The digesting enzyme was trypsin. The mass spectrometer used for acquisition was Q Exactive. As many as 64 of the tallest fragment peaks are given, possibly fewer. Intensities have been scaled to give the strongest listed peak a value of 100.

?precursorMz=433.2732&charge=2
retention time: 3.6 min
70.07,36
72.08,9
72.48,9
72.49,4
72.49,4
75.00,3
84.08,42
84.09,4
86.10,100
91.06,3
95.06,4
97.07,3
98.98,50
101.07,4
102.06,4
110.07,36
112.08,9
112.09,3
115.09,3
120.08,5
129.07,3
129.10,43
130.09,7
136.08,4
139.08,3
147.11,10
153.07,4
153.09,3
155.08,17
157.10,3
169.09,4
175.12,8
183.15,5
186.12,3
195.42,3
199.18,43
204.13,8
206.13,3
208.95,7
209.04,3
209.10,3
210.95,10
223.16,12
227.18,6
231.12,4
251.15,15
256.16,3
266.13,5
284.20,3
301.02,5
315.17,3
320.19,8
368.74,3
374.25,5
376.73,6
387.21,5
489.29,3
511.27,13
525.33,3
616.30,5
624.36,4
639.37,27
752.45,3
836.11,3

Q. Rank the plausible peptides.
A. LLGAHARK, probability 99%

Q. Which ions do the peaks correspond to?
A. imm K-NH3 84.08, imm L/I 86.10, imm H 110.07, imm R-NH3 112.09, y(1)-H2O 129.10, y(1)-NH3 130.09, y(1) 147.11, a(2) 199.18, b(2) 227.18, y(4) 2+ 256.16, internal-GAH 266.13, b(3) 284.20, y(6) 2+ 320.19, y(3) 374.25, y(7) 2+ 376.73, y(6) 639.37, y(7) 752.45

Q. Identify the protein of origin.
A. ATP citrate lyase, alpha subunit (aclA, A0A0K2G940), residues 121 to 128.

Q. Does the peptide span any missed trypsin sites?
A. 1, on the C-terminal side of R7.

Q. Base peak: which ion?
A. m/z 86.10 corresponds to imm L/I, i.e. the immonium ion of leucine or isoleucine.